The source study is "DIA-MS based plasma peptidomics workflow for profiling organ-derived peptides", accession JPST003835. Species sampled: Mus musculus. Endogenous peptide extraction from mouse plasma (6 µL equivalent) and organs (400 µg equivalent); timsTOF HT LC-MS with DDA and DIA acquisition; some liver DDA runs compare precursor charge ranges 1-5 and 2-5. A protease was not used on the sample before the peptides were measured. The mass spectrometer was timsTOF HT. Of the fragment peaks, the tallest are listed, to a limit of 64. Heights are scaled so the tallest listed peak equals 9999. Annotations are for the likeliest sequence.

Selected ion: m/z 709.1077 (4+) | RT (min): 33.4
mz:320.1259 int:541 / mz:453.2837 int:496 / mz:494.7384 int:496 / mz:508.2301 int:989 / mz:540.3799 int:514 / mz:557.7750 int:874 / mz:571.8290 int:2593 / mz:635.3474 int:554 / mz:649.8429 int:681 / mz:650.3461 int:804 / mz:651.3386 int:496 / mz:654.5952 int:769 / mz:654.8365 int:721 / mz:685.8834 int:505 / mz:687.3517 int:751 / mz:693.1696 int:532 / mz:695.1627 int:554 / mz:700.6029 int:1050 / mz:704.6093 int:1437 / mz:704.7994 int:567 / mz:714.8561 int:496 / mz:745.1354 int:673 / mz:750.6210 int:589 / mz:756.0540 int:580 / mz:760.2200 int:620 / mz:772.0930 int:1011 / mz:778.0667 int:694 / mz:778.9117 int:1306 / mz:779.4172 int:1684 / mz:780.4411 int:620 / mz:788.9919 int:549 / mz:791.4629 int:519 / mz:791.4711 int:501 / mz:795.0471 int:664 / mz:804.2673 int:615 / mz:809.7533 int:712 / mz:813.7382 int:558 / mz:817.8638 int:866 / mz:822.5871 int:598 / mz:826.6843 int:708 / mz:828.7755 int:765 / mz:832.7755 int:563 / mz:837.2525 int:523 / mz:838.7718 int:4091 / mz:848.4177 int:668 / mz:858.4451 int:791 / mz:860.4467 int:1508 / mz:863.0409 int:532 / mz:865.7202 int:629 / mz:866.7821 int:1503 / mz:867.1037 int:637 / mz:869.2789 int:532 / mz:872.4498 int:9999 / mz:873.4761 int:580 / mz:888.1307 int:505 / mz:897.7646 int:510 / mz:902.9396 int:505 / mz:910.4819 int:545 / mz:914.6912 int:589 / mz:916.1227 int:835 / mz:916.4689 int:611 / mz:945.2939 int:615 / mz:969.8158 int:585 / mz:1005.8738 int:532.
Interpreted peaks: 571.8290 is y(9)++ | 685.8834 is y(11)++ | 778.9117 is y(13)++ | 860.4467 is y(14)++ | 809.7533 is y(20)+++ | 838.7718 is y(21)+++ | 872.4498 is y(22)+++ | 916.1227 is y(23)+++ | 687.3517 is y(23)++++ | 320.1259 is b(3) | 508.2301 is b(9)++ | 557.7750 is b(10)++ | 902.9396 is b(16)++ | 704.6093 is prec-H2O++++ | 779.4172 is y(13)++ isotope
Proposed peptides:
  SMTSDSLRHVYGELDLQIQRRPTM: probable, 90%
Chemical formula: C119H197N37O39S2 | Precursor mass error: +0.2 ppm